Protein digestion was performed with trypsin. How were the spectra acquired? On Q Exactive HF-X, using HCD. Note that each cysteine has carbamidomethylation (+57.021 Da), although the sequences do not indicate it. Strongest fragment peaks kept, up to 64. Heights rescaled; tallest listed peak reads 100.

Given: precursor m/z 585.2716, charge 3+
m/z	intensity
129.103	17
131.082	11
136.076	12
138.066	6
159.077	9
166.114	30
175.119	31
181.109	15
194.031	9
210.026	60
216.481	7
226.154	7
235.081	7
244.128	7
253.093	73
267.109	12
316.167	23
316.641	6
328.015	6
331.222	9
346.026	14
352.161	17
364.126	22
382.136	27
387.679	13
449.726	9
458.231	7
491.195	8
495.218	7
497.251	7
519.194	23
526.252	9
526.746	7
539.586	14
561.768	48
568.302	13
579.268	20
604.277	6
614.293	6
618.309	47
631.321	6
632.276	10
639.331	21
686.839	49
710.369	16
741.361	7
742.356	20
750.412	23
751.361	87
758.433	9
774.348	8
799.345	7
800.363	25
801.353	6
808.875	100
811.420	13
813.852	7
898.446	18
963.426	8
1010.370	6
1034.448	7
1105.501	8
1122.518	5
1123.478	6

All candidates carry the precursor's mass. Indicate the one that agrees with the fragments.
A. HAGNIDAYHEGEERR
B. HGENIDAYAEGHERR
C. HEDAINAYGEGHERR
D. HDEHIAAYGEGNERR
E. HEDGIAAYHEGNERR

Pick D, HDEHIAAYGEGNERR. Matches (b and y ions) = 4 for A, 4 for B, 7 for C, 20 for D and 10 for E.

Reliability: 99%
Assignments: imm(Y) (136.076) | y2++ (166.114) | y1 (175.119) | b2-H2O (235.081) | b2 (253.093) | internal-EH (267.109) | y5++ (316.167) | b5++ (316.641) | y2 (331.222) | b6++ (352.161) | b3-H2O (364.126) | b3 (382.136) | b7++ (387.679) | y12+++ (458.231) | internal-DEHI (495.218) | b4 (519.194) | y9++ (526.252) | y14+++ (539.586) | y10++ (561.768) | parent-H2O+++ (579.268) | y11++ (618.309) | y5 (631.321) | b5 (632.276) | y12++ (686.839) | y6-H2O (742.356) | y13++ (751.361) | b7 (774.348) | y7-NH3 (800.363) | y14++ (808.875) | y8-NH3 (963.426) | y10-NH3 (1105.501) | b10 (1123.478)